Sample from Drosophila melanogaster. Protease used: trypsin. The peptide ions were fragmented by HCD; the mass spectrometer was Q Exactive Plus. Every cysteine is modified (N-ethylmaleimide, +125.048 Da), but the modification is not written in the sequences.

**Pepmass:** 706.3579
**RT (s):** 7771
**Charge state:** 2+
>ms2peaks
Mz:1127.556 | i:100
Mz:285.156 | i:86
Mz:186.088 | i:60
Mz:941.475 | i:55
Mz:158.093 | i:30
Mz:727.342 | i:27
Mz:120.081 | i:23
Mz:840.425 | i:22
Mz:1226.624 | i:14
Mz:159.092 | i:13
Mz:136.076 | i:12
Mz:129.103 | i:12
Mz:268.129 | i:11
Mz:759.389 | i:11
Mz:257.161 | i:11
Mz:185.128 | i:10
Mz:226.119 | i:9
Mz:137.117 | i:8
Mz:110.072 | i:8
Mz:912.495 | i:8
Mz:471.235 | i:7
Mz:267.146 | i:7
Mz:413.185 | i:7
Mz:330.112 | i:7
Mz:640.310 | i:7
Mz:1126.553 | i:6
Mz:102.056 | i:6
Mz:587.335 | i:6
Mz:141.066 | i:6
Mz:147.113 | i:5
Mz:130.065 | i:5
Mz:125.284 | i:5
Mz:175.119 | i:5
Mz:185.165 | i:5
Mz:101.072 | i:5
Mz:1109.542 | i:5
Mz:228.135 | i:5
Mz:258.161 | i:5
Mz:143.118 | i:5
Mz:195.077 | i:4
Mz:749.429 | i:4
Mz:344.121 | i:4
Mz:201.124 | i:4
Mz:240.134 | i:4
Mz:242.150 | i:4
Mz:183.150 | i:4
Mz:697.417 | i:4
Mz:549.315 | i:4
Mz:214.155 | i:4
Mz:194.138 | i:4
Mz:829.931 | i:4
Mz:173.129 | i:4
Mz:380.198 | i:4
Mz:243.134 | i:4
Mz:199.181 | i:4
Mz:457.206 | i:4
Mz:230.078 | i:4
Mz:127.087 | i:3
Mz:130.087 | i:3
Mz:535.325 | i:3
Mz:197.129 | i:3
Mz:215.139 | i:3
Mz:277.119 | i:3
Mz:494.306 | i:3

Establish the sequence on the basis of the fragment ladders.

The precursor has m/z 706.3579 and charge 2+, which gives a neutral mass of 1410.701 Da.

y series | from C-terminus | start H2O + H+ (19.018):
y1 185.128: +166.110 = R(+10.01)
y2 413.185: +228.057 = C(+125.05)
y4 640.310: +227.125 = possibly A + R, or L/I + N, or Q + V
y5 727.342: +87.032 = S
y6 840.425: +113.083 = L/I
y7 941.475: +101.050 = T
y8 1127.556: +186.081 = W
y9 1226.624: +99.068 = V
From the final y ion to the full peptide (MH+): 185.08 = possibly A + N, or G + Q

We read the b series from the N-terminus, starting from a proton (1.007):
b2 186.088: +185.081 = possibly A + N, or G + Q
b3 285.156: +99.068 = V
b4 471.235: +186.079 = W

What the steps support is (185.081 Da)VWTLS(227.125 Da)CR[+10.0083]; they leave the rest open. L stands for leucine or isoleucine, which have the same mass.

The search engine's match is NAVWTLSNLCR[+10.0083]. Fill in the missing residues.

185.081 = NA (calculated 185.080)
227.125 = NL (calculated 227.127)
The peptide's calculated mass is 1410.695 Da.

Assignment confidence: 99%
Interpreted peaks: a2 (158.093), imm W (159.092), int. LS-28 (173.129), y1 (185.128), b2 (186.088), int. TL-18 (197.129), int. LS (201.124), int. TL (215.139), int. NL (228.135), a3 (257.161), b3-18 (267.146), b3-17 (268.129), b3 (285.156), y2 (413.185), b4 (471.235), y4 (640.310), y5 (727.342), y6 (840.425), y7 (941.475), y8-18 (1109.542), y8 (1127.556), y9 (1226.624)